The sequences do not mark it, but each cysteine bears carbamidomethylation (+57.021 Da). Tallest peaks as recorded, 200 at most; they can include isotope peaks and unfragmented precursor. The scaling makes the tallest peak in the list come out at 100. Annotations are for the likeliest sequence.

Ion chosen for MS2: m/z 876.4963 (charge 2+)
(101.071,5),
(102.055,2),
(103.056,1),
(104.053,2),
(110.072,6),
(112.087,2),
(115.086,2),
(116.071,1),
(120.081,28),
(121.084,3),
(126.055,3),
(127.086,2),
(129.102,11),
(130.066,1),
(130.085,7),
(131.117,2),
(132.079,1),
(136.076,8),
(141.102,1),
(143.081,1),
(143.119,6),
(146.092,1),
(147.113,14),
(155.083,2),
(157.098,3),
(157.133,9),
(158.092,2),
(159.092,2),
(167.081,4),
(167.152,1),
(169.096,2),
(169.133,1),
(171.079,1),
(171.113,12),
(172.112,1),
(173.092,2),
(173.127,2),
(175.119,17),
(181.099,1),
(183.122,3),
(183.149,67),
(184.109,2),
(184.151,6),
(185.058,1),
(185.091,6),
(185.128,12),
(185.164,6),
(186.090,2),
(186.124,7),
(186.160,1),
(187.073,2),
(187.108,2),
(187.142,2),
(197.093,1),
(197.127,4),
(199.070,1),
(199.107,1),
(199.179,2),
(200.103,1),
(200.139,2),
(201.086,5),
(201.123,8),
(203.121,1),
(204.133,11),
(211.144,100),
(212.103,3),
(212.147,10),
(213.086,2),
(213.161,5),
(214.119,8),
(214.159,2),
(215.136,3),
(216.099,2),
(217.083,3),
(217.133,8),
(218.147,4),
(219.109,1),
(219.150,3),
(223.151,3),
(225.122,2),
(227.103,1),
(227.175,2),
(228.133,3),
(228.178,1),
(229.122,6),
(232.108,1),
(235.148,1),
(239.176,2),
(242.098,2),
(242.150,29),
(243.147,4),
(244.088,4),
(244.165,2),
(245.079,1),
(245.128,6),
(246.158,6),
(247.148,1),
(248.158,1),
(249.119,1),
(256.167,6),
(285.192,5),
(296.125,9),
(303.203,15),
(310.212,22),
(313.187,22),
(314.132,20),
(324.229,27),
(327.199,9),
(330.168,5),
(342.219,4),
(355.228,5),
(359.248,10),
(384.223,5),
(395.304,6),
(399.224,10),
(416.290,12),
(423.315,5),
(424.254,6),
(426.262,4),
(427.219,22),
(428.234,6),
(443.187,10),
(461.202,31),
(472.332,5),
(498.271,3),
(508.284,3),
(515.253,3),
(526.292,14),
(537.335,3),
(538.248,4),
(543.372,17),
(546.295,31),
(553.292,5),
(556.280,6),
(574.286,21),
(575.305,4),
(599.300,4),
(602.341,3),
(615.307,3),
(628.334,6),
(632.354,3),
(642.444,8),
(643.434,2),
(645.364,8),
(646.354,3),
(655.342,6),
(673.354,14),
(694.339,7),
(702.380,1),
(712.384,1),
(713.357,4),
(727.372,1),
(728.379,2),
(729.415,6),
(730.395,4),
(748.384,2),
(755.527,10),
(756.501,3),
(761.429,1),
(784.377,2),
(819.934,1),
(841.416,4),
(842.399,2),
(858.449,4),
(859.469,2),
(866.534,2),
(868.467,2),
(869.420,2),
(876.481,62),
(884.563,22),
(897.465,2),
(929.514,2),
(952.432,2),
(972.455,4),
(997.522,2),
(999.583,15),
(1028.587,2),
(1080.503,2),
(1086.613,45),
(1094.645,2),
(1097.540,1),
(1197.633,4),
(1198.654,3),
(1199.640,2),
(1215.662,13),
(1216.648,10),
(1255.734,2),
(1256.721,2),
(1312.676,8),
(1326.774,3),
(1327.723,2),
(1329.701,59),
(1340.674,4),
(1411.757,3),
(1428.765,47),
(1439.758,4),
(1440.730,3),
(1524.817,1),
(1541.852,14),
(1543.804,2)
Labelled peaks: y1+ +R = 175.119 | y2+ +A = 246.158 | y3+ +I = 359.248 | y4+ +I = 472.332 | y5+ +A = 543.372 | y6+ +V = 642.444 | y7+ +L = 755.527 | y8+ +E = 884.563 | y9+ +D = 999.583 | y10+ +S = 1086.613 | y11+ +E = 1215.662 | y12+ +N = 1329.701 | y13+ +V = 1428.765 | y14+ +I = 1541.852 | b2+ +LP = 211.144 | b3+ +I = 324.229 | b5+ +VN = 537.335 | y1-NH3+ = 158.092 | y3-NH3+ = 342.219 | y8-H2O+ = 866.534 | y11-H2O+ = 1197.633 | y11-NH3+ = 1198.654 | y12-NH3+ = 1312.676 | y13-NH3+ = 1411.757 | y14-NH3+ = 1524.817 | a2+ = 183.149 | int(VA-CO) = 143.119 | int(AI-CO) = 157.133 | int(VA) = 171.113 | int(AI) = 185.128 | int(IV-CO) = 185.164 | int(VN-CO) = 186.124 | int(ES-H2O) = 199.070 | int(II-CO) = 199.179 | int(IV) = 213.161 | int(VN) = 214.119 | int(ES) = 217.083 | int(II) = 227.175 | int(DE) = 245.079 | int(PIV) = 310.212 | int(PIVN) = 424.254 | imm E = 102.055 | imm R-NH3 = 112.087 | a2+ M+1 = 184.151 | b2+ M+1 = 212.147
Possible identities:
1) LPIVNESDELVAIIAR | 99%
Chemical formula: C78H134N20O25
Calculated mass: 1750.9829 Da
Precursor mass error: -2.8 ppm
Backbone bonds with an ion: 14 of 15
Species: Rattus norvegicus
Measured neutral mass: 1750.978 Da
Residues whose order the peaks leave open: L1-P2

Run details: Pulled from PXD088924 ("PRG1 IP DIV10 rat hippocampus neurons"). Species of origin: Rattus norvegicus. Sample conditions: material: primary hippocampal neurons, immunoprecipitate; time: 10 days in vitro. Digestion of the proteins employed trypsin. The spectra were recorded on Q Exactive HF-X. Peaks come from MaxQuant's processed lists, in which most multiply charged fragments are given as 1+.